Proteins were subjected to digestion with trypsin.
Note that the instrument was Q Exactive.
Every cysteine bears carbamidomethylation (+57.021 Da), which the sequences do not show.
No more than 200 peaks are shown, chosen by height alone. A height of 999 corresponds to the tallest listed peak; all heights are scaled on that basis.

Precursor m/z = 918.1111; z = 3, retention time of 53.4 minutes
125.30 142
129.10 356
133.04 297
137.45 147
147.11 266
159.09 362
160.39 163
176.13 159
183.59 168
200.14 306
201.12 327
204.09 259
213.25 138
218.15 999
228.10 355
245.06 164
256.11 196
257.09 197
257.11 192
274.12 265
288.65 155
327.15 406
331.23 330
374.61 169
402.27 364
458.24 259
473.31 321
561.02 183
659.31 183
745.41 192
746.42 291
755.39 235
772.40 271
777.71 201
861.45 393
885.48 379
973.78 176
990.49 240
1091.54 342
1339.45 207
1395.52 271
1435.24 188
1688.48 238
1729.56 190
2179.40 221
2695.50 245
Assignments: 129.10: y1-H2O, 133.04: imm(C(cam)), 147.11: y1, 159.09: imm(W), 200.14: y2-H2O, 201.12: y2-NH3, 218.15: y2, 256.11: b2-H2O, 274.12: b2, 327.15: b3-H2O, 331.23: y3, 402.27: y4, 458.24: b4, 473.31: y5, 659.31: b7, 746.42: y7, 772.40: b8, 861.45: y8, 885.48: b9, 990.49: y9, 1091.54: y10
Proposed peptide: WSALSGGILACTVEESTEDCIAAIAK
Posterior probability: 0.99
Monoisotopic mass: 2751.3095 Da
Mass error: +0.7 ppm
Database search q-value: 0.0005
Observed mass: 2751.311 Da